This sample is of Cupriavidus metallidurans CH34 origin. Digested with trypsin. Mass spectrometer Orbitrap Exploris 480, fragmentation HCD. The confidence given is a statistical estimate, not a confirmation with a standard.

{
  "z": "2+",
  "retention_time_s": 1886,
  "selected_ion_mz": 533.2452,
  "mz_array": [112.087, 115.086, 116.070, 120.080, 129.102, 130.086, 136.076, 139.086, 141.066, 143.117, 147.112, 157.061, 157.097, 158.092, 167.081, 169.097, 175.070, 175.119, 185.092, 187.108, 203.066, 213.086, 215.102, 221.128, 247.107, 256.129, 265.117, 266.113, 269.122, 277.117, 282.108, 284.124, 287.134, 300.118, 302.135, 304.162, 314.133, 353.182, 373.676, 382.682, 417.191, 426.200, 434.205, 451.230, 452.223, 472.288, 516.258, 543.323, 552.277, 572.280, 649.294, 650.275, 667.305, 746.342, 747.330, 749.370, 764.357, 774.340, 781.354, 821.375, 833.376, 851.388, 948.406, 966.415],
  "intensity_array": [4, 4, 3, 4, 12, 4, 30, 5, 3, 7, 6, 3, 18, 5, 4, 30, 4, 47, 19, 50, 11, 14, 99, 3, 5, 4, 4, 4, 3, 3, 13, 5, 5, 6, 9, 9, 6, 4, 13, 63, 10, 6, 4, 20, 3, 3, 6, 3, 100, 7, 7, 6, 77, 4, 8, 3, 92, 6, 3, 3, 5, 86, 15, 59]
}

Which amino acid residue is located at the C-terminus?
Arginine, i.e. R.

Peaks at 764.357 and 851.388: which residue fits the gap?
Here the gap is 87.031, a match for serine (S) with its residue mass of 87.032.

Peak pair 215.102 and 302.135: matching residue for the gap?
A difference of 87.033 is observed; it matches serine (S), residue mass 87.032.

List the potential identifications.
VDSPDTFER - 0.99

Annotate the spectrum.
y(1)	175.119
y(2)	304.162
y(3)	451.230
y(4)	552.277
y(5)	667.305
y(6)	764.357
y(6)(2+)	382.682
y(7)	851.388
y(7)(2+)	426.200
y(8)	966.415
b(2)	215.102
b(3)	302.135
y(1)-17	158.092
y(2)-17	287.134
y(3)-17	434.205
y(5)-18	649.294
y(5)-17	650.275
y(6)-18	746.342
y(6)-17	747.330
y(6)-18(2+)	373.676
y(7)-18	833.376
y(7)-18(2+)	417.191
y(8)-18	948.406
b(3)-18	284.124
a(2)	187.108
SP-28 internal	157.097
SP-18 internal	167.081
DS-28 internal	175.070
SP internal	185.092
DS internal	203.066
PD internal	213.086
FE internal	277.117
DSP-18 internal	282.108
DSP internal	300.118
PDT internal	314.133
imm R-17	112.087
imm F	120.080

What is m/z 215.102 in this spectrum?
m/z 215.102 is assigned as b(2), that is, the first 2 residues (VD), charge 1+.

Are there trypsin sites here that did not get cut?
No, none.

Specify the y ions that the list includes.
y1, y2, y3, y4, y5, y6, y7 and y8.